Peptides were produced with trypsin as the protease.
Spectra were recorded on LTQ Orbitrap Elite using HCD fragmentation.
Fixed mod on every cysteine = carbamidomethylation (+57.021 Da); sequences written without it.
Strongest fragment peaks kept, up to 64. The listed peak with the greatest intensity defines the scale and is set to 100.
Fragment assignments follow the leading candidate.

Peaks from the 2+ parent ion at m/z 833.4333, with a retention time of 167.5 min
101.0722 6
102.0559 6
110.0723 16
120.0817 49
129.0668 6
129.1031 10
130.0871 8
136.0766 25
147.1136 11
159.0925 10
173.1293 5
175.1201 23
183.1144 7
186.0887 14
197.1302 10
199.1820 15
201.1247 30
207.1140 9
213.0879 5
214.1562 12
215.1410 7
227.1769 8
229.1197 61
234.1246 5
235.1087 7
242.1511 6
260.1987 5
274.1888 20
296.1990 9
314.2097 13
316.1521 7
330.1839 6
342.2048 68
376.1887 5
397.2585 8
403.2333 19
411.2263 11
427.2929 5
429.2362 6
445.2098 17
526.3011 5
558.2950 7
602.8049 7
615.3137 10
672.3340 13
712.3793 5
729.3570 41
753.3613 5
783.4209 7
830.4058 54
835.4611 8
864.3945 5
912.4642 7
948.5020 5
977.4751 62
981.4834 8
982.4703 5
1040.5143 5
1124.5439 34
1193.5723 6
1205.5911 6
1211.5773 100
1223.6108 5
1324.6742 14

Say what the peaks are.
102.0559 = immonium E, 120.0817 = immonium F, 175.1201 = y1+, 199.1820 = int(LI-CO), 201.1247 = a2+, 207.1140 = int(SF-CO), 213.0879 = int(PD), 227.1769 = int(LI), 229.1197 = b2+, 235.1087 = int(SF), 274.1888 = y2+, 314.2097 = a3+, 342.2048 = b3+, 403.2333 = y3+, 429.2362 = int(DLIS), 615.3137 = y5+, 672.3340 = y6+, 729.3570 = y7+, 830.4058 = y8+, 977.4751 = y9+, 1124.5439 = y10+, 1193.5723 = y11-H2O+, 1211.5773 = y11+

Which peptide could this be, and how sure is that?
LDLISFFTGGPDEVR [99%]

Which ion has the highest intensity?
The annotation at m/z 1211.5773 is y11+, which stands for the last 11 residues (SFFTGGPDEVR), charge 1+.

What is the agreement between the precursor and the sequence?
m/z (calc) = 833.4278; error = +6.6 ppm.

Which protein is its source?
Obg-like ATPase 1 (YBN5, A0A1D8PDE8), residues 306 to 320.

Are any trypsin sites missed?
No missed sites.